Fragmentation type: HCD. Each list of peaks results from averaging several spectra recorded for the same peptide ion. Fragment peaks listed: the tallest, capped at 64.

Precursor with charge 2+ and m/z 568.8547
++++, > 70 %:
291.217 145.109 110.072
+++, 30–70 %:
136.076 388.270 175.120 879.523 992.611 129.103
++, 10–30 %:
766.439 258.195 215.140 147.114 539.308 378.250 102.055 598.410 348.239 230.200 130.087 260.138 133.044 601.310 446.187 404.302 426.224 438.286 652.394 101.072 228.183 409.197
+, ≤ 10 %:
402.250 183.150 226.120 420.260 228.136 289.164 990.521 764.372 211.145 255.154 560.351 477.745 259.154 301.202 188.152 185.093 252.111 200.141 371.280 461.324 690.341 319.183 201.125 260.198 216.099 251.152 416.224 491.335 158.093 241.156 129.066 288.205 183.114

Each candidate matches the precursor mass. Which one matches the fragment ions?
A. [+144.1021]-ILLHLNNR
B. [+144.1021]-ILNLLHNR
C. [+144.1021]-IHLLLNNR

Candidate B.

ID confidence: 0.99
Peak annotations: 145.109 -> tag ion; 110.072 -> Imm-H; 175.120 -> y1; 879.523 -> y7; 766.439 -> y6; 258.195 -> b1; 539.308 -> y4; 598.410 -> b4; 230.200 -> a1; 426.224 -> y3; 652.394 -> y5; 409.197 -> y3-NH3; 289.164 -> y2; 560.351 -> p-NH3++; 371.280 -> b2; 158.093 -> y1-NH3